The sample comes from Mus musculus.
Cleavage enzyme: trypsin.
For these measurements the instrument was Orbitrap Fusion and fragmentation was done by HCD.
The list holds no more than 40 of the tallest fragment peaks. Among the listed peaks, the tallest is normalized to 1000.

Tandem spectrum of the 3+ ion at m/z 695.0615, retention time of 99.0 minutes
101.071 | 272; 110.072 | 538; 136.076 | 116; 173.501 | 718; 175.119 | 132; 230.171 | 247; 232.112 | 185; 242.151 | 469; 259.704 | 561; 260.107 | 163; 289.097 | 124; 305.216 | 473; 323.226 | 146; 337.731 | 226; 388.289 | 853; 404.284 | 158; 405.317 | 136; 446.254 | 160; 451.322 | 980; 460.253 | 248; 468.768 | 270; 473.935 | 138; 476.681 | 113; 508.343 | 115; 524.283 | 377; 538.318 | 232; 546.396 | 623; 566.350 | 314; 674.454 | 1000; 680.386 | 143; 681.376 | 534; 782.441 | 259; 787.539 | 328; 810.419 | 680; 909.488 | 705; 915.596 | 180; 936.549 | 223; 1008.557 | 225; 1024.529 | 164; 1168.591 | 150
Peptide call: K(+304.21)LQIQC(+57.02)VVEDDK(+304.21) - 95%
Modified residues: a TMTpro tag on K1, carbamidomethylation on C6 and a TMTpro tag on K12
Formula: C78[13C]14H157N19[15N]4O28S
Cleavages seen: 10 of 11
Residues the ladder does not order: K1-L2
Fragment assignments:
| m/z | ion |
|---|---|
| 101.071 | imm. Q |
| 232.112 | internal C(+57.02)V-28 |
| 242.151 | internal LQ |
| 260.107 | internal C(+57.02)V |
| 289.097 | internal QC(+57.02) |
| 305.216 | whole tag |
| 337.731 | b3(2+) |
| 405.317 | a1 |
| 451.322 | y1 |
| 538.318 | b6(2+) |
| 546.396 | b2 |
| 566.350 | y2 |
| 674.454 | b3 |
| 681.376 | y3 |
| 787.539 | b4 |
| 810.419 | y4 |
| 909.488 | y5 |
| 915.596 | b5 |
| 1008.557 | y6 |
| 1168.591 | y7 |